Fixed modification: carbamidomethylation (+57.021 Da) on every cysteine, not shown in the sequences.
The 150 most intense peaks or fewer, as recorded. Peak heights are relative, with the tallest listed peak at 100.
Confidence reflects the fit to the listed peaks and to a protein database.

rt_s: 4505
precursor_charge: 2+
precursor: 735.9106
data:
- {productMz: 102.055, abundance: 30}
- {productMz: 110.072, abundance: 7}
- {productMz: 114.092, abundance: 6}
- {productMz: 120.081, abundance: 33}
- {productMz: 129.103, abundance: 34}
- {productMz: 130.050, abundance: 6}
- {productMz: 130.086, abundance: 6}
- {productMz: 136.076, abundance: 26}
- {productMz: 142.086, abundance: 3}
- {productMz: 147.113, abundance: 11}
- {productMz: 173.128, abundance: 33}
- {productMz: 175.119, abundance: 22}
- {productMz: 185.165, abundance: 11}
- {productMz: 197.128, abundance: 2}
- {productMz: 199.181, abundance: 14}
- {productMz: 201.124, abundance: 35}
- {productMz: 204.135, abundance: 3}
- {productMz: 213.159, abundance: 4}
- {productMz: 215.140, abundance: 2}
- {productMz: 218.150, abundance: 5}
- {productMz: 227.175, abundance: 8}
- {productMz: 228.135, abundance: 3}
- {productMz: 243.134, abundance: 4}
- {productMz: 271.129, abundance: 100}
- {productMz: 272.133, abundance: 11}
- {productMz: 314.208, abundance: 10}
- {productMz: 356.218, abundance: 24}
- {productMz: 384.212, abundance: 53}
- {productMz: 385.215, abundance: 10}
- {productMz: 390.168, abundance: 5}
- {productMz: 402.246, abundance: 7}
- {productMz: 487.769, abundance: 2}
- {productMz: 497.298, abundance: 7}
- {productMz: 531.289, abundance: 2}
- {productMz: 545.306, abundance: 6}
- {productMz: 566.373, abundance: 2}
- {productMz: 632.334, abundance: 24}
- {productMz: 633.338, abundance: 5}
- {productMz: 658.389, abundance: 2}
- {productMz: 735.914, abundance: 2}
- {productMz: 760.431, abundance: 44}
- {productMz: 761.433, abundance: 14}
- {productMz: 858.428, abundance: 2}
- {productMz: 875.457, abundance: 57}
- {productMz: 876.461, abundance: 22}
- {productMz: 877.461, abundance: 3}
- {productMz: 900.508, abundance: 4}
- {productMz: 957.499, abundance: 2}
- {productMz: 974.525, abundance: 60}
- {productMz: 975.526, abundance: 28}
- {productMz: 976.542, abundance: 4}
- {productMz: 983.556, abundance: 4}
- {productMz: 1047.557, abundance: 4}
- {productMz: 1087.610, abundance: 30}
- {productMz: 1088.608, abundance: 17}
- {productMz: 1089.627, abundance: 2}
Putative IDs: {"[+27.9949]-IELLVDKTENLR": "90%"}
Formula: C64H111N17O22 | Calculated monoisotopic mass: 1469.8090 Da | Mass error: -1.6 ppm | Matched intensity: 72% | Cleavages seen: 10 of 11 | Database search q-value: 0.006 | Precursor neutral mass: 1469.807 Da
Marked peaks: 175.119 (y1), 402.246 (y3), 531.289 (y4), 632.334 (y5), 760.431 (y6), 875.457 (y7), 974.525 (y8), 487.769 (y8^2), 1087.610 (y9), 142.086 (b1), 271.129 (b2), 384.212 (b3), 497.298 (b4), 858.428 (y7-17), 957.499 (y8-17), 114.092 (a1), 243.134 (a2), 356.218 (a3), 735.914 (precursor^2), 185.165 (internal-LV-28), 199.181 (internal-LL-28), 213.159 (internal-LV), 227.175 (internal-LL), 228.135 (internal-NL), 102.055 (imm(E)), 272.133 (b2 13C), 385.215 (b3 13C), 633.338 (y5 13C), 761.433 (y6 13C), 876.461 (y7 13C), 877.461 (y7 13C2), 975.526 (y8 13C), 1088.608 (y9 13C)

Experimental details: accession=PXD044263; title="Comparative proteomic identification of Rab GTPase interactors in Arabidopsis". The sample under study is from Arabidopsis thaliana. The study sought candidate interactors of post-Golgi Rab GTPases in Arabidopsis roots. GFP-tagged RAB-A5c, RAB-A2a and RAB-G3f were pulled down with anti-GFP beads from crosslinked microsomes, with untagged wild-type Col-0 plants as control, about three replicates per line. Interactor lists were ranked by comparing the proteomes. Recorded for this sample: strain: Col-0; material: roots; treatment: naphthyl acetic acid; dose: 5 µM; time: 3 days after treatment (17 days growth); medium: 0.3x Murashige and Skoog, 1% sucrose, liquid; extract: anti-GFP co-immunoprecipitation of crosslinked microsomes. Proteins were digested with trypsin. Recorded on Q Exactive.